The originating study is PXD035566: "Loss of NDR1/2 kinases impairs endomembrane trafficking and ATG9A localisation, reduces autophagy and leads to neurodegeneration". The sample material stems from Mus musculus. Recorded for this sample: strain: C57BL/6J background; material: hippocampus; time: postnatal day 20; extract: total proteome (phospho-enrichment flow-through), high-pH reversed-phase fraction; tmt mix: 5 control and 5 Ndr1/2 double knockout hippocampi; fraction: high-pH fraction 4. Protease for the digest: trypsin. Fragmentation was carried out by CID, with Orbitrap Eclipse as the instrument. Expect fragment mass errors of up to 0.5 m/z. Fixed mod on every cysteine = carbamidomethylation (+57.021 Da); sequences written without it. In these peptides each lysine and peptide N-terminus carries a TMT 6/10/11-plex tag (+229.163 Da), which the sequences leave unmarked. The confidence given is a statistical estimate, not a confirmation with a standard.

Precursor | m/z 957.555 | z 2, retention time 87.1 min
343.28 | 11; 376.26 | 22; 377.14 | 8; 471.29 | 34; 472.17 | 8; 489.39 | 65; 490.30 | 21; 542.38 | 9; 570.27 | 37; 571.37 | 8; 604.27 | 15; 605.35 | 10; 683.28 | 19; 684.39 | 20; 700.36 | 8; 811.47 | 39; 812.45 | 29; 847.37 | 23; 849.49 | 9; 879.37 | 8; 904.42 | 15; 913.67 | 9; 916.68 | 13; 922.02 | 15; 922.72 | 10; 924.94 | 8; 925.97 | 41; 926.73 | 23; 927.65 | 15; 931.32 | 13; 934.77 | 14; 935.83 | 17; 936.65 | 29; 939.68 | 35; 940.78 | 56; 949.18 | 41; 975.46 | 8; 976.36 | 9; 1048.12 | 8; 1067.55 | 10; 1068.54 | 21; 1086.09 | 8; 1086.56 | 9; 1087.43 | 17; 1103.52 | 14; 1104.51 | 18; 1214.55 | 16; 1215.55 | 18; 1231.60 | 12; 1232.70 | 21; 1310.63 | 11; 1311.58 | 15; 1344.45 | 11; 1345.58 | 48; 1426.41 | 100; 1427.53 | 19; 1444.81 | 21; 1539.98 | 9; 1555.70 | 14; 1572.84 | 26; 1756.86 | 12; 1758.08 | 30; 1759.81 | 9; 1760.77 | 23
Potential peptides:
1. IQVLQQQNEDLK, 0.99
Calculated mass: 1913.0988 Da; Explained intensity: 34%; From protein: Microtubule-associated tumor suppressor candidate 2 homolog (Mtus2, Q3UHD3); Residues: 1261-1272; Protein's organism: Mus musculus; Residues whose order the peaks leave open: N8-E9
Assignments: 343.28: b_1; 376.26: y_1; 471.29: b_2; 472.17: b_2 13C; 489.39: y_2; 490.30: y_2 13C; 542.38: a_3; 570.27: b_3; 571.37: b_3 13C; 604.27: y_3; 683.28: b_4; 811.47: b_5; 847.37: y_5; 939.68: b_6; 975.46: y_6; 1067.55: b_7; 1086.56: y_7-17; 1103.52: y_7; 1214.55: y_8-17; 1231.60: y_8; 1310.63: b_9; 1344.45: y_9